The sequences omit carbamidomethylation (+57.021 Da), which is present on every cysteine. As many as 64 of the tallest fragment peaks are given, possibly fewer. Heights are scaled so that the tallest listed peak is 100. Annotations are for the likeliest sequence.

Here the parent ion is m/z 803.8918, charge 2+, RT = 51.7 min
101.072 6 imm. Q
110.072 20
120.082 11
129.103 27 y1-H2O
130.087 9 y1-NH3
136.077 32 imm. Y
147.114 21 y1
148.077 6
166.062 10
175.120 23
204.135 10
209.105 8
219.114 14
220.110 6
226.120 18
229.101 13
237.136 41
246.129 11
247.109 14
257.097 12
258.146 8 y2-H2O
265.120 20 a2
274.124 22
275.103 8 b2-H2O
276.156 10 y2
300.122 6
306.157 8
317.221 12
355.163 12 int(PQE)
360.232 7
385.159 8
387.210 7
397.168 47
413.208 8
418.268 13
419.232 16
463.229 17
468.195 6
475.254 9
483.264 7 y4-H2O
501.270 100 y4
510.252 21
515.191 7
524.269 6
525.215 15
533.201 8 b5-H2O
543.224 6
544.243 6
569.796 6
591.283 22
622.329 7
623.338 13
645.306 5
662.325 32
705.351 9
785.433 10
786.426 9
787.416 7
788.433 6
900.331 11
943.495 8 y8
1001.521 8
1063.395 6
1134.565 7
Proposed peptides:
1. EYGNSINNTIPQEK | 90%
Molecular formula: C68H107N19O26 | Precursor mass error: +3.5 ppm | Explained intensity: 31% | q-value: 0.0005 | Protein's organism: Candida albicans | Stretches of unproven order: E1-I6, N7-I10, P11-Q12

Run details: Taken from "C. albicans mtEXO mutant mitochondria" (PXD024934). Sample from Candida albicans. Sample details: material: isolated mitochondria; extract: FASP trypsin digest. Digestion enzyme: trypsin. Setup: LTQ Orbitrap Elite, HCD.